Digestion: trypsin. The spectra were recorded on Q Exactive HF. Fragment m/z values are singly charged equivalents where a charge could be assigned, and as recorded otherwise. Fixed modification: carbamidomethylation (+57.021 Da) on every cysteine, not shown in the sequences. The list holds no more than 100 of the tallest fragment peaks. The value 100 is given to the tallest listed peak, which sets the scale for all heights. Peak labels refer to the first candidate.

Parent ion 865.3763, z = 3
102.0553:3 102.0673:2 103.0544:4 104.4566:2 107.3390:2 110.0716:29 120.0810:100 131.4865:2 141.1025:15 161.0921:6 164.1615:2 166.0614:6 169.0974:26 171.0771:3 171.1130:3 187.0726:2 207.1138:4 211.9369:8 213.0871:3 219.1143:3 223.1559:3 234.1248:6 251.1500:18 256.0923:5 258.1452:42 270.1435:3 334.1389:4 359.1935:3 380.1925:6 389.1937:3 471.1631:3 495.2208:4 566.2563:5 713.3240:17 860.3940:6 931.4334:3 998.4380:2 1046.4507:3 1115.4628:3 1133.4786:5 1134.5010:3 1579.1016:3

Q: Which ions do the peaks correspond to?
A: y_2+ (161.0921) | y_3+ (258.1452) | y_4+ (359.1935) | b_2+ (251.1500) | b_3+ (380.1925) | b_4+ (495.2208) | b_5+ (566.2563) | b_6+ (713.3240) | b_7+ (860.3940) | b_8+ (931.4334) | b_9+ (1046.4507) | b_10+ (1133.4786) | a_2+ (223.1559) | PA-CO internal (141.1025) | PA internal (169.0974) | DA internal (187.0726) | AF internal (219.1143) | PAT internal (270.1435) | DAF internal (334.1389) | ADM(+15.99)H internal (471.1631) | immonium E (102.0553) | immonium H (110.0716) | immonium F (120.0810)

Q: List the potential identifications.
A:
1) LHEDAFFADSFTSEADM(+15.99)HPATPAA 0.99

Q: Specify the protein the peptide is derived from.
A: 2-Polyprenylphenol hydroxylase (H16_A3024, Q0K7C2), residues 329 to 352.

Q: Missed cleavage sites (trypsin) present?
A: Missed sites: 0.

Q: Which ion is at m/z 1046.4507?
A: That peak, m/z 1046.4507, is b_9+: the first 9 residues (LHEDAFFAD), charge 1+.